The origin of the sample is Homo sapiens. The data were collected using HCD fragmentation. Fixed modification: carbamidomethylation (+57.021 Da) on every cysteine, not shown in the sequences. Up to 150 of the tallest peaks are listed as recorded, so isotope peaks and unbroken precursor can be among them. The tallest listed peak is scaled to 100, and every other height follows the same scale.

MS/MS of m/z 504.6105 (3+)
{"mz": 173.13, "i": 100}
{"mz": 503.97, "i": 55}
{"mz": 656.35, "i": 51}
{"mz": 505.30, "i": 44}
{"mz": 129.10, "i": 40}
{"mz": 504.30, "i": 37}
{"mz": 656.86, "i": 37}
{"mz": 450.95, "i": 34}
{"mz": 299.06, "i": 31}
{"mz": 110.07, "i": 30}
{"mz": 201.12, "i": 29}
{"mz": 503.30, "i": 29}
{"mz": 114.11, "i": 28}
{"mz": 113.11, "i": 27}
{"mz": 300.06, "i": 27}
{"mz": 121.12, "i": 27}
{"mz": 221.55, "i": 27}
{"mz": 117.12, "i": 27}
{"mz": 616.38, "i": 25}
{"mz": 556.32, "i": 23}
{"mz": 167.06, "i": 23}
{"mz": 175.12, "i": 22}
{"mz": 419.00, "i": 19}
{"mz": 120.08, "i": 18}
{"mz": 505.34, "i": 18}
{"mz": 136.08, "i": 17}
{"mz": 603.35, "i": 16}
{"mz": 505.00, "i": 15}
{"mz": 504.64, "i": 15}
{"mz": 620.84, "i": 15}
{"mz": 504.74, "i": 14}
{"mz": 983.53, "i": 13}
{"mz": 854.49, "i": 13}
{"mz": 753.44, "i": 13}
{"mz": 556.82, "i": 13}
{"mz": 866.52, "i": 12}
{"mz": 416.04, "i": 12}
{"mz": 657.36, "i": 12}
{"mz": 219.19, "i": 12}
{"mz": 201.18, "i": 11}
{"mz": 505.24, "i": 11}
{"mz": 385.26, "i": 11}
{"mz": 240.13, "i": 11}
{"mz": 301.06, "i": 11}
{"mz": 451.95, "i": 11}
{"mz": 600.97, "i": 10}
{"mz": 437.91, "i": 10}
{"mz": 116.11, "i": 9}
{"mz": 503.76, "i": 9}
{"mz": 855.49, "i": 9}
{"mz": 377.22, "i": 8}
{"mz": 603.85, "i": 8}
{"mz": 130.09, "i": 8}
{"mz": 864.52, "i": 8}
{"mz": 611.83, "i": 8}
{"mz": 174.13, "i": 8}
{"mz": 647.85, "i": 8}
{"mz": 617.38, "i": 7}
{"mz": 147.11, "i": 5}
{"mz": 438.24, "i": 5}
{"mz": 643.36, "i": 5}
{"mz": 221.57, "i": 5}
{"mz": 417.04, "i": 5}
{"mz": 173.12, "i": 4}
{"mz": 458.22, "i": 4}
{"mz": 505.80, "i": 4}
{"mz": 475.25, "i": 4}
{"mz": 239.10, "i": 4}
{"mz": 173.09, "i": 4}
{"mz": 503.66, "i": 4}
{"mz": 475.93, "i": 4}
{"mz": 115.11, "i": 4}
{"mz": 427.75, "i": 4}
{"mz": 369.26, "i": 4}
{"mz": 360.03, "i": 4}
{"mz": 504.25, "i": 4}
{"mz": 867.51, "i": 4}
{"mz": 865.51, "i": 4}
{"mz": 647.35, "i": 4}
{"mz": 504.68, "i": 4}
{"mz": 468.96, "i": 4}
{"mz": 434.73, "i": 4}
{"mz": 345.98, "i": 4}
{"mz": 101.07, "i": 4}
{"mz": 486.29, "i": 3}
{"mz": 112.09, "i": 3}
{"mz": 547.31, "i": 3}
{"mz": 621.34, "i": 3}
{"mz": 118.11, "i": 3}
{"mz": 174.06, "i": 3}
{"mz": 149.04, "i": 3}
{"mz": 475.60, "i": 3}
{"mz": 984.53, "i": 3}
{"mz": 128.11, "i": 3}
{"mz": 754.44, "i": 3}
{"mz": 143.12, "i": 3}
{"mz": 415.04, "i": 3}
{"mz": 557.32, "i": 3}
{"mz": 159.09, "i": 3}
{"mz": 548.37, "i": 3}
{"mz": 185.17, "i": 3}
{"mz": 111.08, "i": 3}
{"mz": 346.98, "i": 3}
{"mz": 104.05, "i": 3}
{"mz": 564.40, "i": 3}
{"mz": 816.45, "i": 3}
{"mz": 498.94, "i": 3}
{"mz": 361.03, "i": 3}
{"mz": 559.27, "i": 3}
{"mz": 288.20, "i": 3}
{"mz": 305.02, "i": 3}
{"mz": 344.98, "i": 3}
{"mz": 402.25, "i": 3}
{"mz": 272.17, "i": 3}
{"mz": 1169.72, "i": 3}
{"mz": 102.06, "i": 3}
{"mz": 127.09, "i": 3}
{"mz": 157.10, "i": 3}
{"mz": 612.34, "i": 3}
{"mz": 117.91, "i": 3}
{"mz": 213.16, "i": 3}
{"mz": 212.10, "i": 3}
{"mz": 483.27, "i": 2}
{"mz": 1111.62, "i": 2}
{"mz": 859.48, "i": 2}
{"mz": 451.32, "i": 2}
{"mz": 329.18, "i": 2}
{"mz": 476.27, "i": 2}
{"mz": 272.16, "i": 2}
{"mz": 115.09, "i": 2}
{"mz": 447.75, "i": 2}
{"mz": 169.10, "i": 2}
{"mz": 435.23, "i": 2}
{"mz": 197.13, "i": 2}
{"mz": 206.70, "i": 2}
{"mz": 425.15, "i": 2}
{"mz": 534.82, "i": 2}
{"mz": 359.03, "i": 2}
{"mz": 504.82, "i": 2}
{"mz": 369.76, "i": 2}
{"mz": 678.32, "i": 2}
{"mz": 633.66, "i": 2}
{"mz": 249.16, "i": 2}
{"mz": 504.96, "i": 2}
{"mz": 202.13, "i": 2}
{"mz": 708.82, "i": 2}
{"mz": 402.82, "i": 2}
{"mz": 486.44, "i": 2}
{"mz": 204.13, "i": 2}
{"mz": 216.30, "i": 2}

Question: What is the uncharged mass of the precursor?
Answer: Neutral mass: 1510.810 Da; formula: (m/z − 1.00728) × 3.

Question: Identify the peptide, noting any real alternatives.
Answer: SLAEKETHLTNLR
ID confidence: 99%
Could also be: none

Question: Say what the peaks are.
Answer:
- immonium E, 102.06
- immonium H, 110.07
- immonium H iso1, 111.08
- immonium R-NH3, 112.09
- a2+, 173.13
- a2+ iso1, 174.13
- y1+, 175.12
- b2+, 201.12
- b2+ iso1, 202.13
- b3+, 272.16
- y2+, 288.20
- int AEK, 329.18
- y6++, 377.22
- y3+, 402.25
- y7++, 427.75
- y11+++, 437.91
- y11+++ iso1, 438.24
- int AEKE, 458.22
- y12+++, 475.60
- y12+++ iso1, 475.93
- y12+++ iso2, 476.27
- y8-H2O++, 483.27
- y9-H2O++, 547.31
- y9++, 556.32
- y9++ iso1, 556.82
- y9++ iso2, 557.32
- y10-H2O++, 611.83
- y5+, 616.38
- y5+ iso1, 617.38
- y10++, 620.84
- y10++ iso1, 621.34
- y11-H2O++, 647.35
- y11++, 656.35
- y11++ iso1, 656.86
- y11++ iso2, 657.36
- y6+, 753.44
- y6+ iso1, 754.44
- y7+, 854.49
- y7+ iso1, 855.49
- y8+, 983.53
- y8+ iso1, 984.53
- y9+, 1111.62